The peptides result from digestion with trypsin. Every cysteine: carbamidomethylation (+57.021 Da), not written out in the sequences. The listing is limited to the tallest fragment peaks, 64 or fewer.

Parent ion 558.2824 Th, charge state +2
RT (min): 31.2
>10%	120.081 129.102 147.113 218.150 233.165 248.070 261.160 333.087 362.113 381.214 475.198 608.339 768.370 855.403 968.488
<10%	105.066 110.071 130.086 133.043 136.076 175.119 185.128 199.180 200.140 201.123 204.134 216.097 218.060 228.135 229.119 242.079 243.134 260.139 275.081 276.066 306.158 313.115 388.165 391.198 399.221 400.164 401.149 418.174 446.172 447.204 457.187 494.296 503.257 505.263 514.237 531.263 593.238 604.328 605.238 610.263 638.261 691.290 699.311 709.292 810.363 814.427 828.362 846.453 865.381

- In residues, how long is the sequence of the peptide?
  The peptide is 9 residues long.

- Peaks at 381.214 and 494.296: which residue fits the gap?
  The gap is 113.082, which matches leucine or isoleucine (L/I), residue mass 113.084.

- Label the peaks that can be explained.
  120.081 [F immonium], 129.102 [y1-H2O], 130.086 [y1-NH3], 133.043 [C(cam) immonium], 136.076 [Y immonium], 147.113 [y1], 200.140 [y2-H2O], 201.123 [y2-NH3], 218.150 [y2], 228.135 [int NL], 233.165 [a2], 248.070 [int SC], 261.160 [b2], 275.081 [int CN], 362.113 [int SCN], 381.214 [y3], 388.165 [int CNL], 391.198 [int NLY], 475.198 [int LSCN], 494.296 [y4], 605.238 [b5-NH3], 608.339 [y5], 768.370 [y6], 855.403 [y7], 968.488 [y8]

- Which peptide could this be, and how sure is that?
  FLSCNLYAK
Est. probability: 99%

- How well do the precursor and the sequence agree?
  Theory gives m/z 558.2813; the error is then +1.9 ppm.